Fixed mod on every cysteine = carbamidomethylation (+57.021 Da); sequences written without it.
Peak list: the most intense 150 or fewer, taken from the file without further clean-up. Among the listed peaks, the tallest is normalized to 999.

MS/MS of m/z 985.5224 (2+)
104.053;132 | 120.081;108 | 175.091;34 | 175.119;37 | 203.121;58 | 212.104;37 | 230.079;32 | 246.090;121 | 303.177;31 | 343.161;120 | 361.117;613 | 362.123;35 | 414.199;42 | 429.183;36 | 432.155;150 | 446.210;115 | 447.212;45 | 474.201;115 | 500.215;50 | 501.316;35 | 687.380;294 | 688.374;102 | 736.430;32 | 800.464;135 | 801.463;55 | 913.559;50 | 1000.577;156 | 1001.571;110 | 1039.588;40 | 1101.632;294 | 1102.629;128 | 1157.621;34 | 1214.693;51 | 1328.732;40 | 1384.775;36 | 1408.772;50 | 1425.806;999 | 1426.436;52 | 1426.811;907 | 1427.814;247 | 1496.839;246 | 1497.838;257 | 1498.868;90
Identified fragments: y(1) (175.119), y(3) (303.177), y(5) (501.316), y(7) (687.380), y(8) (800.464), y(9) (913.559), y(10) (1000.577), y(11) (1101.632), y(12) (1214.693), y(13) (1328.732), y(14) (1425.806), y(15) (1496.839), b(2) (246.090), b(3) (361.117), b(4) (474.201), y(14)-NH3 (1408.772), a(4) (446.210), int(PN) (212.104), int(ND) (230.079), int(NDI) (343.161), int(NDIA) (414.199), M immonium (104.053), b(3) isotope (362.123), a(4) isotope (447.212), y(8) isotope (801.463), y(11) isotope (1102.629), y(14) isotope (1426.811), y(14) 2nd isotope (1427.814), y(15) isotope (1497.838)
Possible identities:
  MNDIAPNLTSLIGEVVGAR (prob. 0.99)
PTMs: none
Monoisotopic mass: 1969.0303 Da
Precursor mass error: -0.0 ppm
Share of listed intensity explained: 85%
Bond coverage: 14 of 18
Residues whose order the peaks leave open: M1-N2, G13-E14, G17-A18

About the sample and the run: The protease here was trypsin. Data were collected on Q Exactive.